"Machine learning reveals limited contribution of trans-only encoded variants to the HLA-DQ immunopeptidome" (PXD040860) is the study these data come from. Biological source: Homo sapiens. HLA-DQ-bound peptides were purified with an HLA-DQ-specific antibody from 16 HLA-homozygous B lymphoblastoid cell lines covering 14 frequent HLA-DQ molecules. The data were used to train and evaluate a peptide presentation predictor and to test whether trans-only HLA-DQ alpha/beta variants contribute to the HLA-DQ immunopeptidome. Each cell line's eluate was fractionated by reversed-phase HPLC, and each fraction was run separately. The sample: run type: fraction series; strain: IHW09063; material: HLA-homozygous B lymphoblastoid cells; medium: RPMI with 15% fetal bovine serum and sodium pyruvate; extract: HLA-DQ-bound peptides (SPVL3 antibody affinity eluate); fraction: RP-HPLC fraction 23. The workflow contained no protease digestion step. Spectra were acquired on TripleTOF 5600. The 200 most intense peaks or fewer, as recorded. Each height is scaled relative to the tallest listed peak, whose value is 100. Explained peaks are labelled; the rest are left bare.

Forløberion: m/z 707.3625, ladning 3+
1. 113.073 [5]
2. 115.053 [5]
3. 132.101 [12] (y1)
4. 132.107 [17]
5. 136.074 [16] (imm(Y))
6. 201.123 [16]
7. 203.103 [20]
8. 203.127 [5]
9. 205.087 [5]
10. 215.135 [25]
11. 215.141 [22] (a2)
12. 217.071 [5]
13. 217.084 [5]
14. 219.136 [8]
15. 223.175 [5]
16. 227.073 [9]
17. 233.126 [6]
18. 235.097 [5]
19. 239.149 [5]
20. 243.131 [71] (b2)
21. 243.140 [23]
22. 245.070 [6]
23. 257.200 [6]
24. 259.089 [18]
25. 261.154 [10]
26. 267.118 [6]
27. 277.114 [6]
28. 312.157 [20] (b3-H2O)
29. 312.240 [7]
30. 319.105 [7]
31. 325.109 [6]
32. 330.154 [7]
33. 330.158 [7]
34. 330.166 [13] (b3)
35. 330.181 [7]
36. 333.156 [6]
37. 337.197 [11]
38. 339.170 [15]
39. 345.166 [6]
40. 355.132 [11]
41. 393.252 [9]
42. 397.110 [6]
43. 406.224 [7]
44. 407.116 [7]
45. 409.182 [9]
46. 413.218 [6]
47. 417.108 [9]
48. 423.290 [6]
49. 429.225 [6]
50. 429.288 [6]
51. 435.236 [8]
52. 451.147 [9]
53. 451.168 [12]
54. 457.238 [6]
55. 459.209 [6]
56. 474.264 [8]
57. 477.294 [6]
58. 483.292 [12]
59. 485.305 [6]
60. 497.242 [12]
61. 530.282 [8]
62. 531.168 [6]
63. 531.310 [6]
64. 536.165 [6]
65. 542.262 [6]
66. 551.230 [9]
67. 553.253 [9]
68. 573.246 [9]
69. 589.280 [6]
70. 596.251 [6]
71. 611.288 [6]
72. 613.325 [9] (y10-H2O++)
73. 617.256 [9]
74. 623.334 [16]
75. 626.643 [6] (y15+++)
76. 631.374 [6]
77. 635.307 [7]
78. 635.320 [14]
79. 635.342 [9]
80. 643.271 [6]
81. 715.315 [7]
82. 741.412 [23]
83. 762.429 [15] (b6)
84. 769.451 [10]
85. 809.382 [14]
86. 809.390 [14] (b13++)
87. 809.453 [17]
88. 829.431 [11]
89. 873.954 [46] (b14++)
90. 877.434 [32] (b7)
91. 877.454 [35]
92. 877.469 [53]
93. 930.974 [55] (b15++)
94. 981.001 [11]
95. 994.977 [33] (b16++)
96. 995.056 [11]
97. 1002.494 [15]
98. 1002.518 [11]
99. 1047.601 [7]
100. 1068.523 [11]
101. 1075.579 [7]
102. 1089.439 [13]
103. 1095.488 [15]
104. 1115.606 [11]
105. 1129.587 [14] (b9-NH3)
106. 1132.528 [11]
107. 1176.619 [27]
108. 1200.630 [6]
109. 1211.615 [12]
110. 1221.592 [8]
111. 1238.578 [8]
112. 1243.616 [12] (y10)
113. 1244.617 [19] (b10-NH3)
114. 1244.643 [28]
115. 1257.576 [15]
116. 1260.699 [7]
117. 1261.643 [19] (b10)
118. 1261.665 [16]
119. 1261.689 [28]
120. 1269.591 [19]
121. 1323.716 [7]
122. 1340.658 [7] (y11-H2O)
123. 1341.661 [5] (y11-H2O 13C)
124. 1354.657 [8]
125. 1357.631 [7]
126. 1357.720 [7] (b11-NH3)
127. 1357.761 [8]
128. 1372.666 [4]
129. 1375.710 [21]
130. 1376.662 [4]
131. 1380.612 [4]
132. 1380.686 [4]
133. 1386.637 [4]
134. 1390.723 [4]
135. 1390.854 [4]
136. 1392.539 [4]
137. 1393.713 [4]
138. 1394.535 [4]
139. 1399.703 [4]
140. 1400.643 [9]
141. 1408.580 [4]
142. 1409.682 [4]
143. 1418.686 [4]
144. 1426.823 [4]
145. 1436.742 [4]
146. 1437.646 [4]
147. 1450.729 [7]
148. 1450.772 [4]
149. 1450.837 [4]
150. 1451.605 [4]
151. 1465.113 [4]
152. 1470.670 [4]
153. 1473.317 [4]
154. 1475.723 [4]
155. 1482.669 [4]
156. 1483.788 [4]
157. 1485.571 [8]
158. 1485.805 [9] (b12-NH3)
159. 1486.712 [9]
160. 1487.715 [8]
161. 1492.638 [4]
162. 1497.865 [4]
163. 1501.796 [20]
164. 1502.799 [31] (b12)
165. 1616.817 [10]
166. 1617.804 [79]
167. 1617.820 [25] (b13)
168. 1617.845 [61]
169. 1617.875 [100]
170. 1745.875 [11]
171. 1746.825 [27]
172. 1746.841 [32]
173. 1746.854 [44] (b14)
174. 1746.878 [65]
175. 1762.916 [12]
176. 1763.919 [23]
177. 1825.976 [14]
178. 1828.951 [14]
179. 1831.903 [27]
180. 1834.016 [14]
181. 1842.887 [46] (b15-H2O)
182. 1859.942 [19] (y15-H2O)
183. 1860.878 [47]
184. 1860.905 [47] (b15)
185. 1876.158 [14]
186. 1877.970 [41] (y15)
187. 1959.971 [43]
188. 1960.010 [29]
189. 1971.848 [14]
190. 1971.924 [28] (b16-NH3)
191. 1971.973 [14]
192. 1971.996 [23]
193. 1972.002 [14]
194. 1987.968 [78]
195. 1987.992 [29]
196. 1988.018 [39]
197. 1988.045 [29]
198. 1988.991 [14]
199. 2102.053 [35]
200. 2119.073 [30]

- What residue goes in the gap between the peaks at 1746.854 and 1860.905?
  gap=114.051; residue=asparagine (N); residue mass=114.043

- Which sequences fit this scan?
  LESLYRDIRDIQDENQL
Est. probability: 99%